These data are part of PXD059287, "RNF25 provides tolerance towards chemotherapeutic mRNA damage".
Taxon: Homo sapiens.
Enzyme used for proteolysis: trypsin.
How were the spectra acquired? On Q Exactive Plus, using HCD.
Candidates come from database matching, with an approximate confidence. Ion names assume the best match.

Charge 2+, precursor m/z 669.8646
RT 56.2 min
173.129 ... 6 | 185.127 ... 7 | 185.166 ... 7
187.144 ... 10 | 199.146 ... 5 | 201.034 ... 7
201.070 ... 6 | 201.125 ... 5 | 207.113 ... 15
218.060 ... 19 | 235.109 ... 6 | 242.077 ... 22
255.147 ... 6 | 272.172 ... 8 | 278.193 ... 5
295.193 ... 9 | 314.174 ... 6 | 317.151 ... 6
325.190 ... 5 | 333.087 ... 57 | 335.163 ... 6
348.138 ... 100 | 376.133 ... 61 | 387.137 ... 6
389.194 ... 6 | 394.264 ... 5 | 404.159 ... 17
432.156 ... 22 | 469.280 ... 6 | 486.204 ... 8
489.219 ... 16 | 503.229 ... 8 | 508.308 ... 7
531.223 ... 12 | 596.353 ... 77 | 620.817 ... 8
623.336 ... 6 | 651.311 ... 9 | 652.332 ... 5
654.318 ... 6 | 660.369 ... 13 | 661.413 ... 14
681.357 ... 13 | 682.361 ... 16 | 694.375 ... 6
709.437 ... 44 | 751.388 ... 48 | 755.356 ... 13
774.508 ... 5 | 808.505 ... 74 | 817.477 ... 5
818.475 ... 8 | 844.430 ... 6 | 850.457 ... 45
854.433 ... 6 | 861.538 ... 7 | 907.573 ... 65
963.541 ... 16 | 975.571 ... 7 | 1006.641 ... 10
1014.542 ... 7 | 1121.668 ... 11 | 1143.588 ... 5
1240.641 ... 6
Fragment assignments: 278.19 [y2 +PR(+6)] | 661.41 [y6] | 774.51 [y7 +L] | 861.54 [y8 +S] | 975.57 [y9 +N] | 235.11 [b2 +SF] | 207.11 [a2]
Likeliest peptide: SFENSLGINVPR(+6) 0.60